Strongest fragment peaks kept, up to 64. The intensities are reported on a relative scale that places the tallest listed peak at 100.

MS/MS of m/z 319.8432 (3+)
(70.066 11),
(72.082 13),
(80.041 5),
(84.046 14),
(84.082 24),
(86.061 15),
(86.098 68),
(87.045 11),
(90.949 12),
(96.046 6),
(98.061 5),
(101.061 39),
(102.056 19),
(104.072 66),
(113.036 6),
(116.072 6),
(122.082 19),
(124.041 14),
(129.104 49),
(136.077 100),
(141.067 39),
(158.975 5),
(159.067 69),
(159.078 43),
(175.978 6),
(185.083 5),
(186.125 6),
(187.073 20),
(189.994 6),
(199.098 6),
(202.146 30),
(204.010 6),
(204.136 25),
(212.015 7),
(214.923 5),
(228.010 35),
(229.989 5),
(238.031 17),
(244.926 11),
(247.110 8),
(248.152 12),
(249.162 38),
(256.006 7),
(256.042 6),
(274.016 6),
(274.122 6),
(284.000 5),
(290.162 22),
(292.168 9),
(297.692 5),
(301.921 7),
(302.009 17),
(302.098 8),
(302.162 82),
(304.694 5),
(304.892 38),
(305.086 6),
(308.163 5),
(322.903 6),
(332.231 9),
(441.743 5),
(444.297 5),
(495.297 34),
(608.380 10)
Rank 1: GEYIYKGK
Probability correct: 0.99
Also possible: none
Modified residues: none | Molecular formula: C45H68N10O13 | Precursor mass error: +11.5 ppm | Intensity explained: 37% | Cleavages seen: 5 of 7 | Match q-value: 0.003 | Precursor neutral mass: 956.508 Da
What each peak is:
(70.066 11) [?],
(72.082 13) [?],
(80.041 5) [?],
(84.046 14) [immonium E-H2O],
(84.082 24) [immonium K-NH3],
(86.061 15) [?],
(86.098 68) [immonium L/I],
(87.045 11) [?],
(90.949 12) [?],
(96.046 6) [?],
(98.061 5) [?],
(101.061 39) [?],
(102.056 19) [immonium E],
(104.072 66) [?],
(113.036 6) [?],
(116.072 6) [?],
(122.082 19) [?],
(124.041 14) [?],
(129.104 49) [y(1)-H2O],
(136.077 100) [immonium Y],
(141.067 39) [?],
(158.975 5) [?],
(159.067 69) [?],
(159.078 43) [a(2)],
(175.978 6) [?],
(185.083 5) [?],
(186.125 6) [y(2)-H2O],
(187.073 20) [b(2)],
(189.994 6) [?],
(199.098 6) [?],
(202.146 30) [?],
(204.010 6) [?],
(204.136 25) [y(2)],
(212.015 7) [?],
(214.923 5) [?],
(228.010 35) [?],
(229.989 5) [?],
(238.031 17) [?],
(244.926 11) [?],
(247.110 8) [?],
(248.152 12) [y(4)²⁺],
(249.162 38) [?],
(256.006 7) [?],
(256.042 6) [?],
(274.016 6) [?],
(274.122 6) [?],
(284.000 5) [?],
(290.162 22) [?],
(292.168 9) [?],
(297.692 5) [?],
(301.921 7) [?],
(302.009 17) [?],
(302.098 8) [?],
(302.162 82) [?],
(304.694 5) [y(5)²⁺],
(304.892 38) [?],
(305.086 6) [?],
(308.163 5) [?],
(322.903 6) [?],
(332.231 9) [y(3)],
(441.743 5) [y(7)-H2O²⁺],
(444.297 5) [?],
(495.297 34) [y(4)],
(608.380 10) [y(5)]

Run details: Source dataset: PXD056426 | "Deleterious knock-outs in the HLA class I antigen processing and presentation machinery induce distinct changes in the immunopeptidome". The sample under study is from Homo sapiens. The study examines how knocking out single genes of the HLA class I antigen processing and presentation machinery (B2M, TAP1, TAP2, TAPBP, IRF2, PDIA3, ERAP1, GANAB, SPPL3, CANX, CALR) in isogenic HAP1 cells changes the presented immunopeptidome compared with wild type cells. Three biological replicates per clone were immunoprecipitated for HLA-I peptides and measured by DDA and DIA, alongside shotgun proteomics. The sample: strain: HAP1; material: cultured cells; extract: HLA class I immunopeptides (W6/32 immunoprecipitation). Protease digestion: not performed. Instrument and fragmentation method: Q Exactive HF, HCD.